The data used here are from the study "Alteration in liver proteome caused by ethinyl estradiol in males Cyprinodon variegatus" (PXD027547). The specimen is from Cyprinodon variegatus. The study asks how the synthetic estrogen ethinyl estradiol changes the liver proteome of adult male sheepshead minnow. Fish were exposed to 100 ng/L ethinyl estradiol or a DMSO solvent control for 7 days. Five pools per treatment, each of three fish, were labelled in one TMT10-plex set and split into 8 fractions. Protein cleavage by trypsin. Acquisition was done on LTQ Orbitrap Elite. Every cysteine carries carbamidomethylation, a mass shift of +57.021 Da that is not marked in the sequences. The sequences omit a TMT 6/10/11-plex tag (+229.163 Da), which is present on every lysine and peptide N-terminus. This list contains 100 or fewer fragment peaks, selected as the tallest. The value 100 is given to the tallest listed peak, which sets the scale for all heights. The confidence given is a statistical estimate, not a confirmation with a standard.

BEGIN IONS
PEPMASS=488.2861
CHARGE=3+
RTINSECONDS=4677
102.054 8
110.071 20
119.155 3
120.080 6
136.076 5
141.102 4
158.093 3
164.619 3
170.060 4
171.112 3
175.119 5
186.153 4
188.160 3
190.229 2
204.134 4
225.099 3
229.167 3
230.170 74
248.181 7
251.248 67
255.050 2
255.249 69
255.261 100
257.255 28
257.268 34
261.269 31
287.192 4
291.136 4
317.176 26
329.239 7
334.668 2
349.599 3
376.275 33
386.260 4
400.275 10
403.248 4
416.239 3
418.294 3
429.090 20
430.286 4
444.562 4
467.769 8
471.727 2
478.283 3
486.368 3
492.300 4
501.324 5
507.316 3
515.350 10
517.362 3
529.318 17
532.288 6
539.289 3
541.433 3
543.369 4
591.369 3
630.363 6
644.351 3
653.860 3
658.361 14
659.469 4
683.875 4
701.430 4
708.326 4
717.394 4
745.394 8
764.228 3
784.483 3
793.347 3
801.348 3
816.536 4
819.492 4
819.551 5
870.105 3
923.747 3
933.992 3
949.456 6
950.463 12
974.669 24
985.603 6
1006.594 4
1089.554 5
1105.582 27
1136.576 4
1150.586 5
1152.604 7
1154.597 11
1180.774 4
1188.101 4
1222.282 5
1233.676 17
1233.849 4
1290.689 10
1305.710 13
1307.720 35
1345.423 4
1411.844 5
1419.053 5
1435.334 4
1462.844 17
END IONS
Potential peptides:
1. GLEESWRK [90%]
Mods: only the fixed ones
Chemical formula: C60[13C]8H109N15[15N]2O18
Calculated monoisotopic mass: 1461.8346 Da
Bonds covered: 6 of 7
Protein match: Alanine--glyoxylate aminotransferase (A0A3Q2FHK7)
Position in protein: 320-327
Species: Cyprinodon variegatus
Peak labels:
102.054: immonium E
230.170: whole tag
287.192: b(1)
376.275: y(1)
400.275: b(2)
403.248: y(4)^2
467.769: y(5)^2
501.324: a(3)
515.350: y(2)-17
529.318: b(3)
532.288: y(6)^2
630.363: a(4)
658.361: b(4)
701.430: y(3)-17
717.394: a(5)
745.394: b(5)
1462.844: parent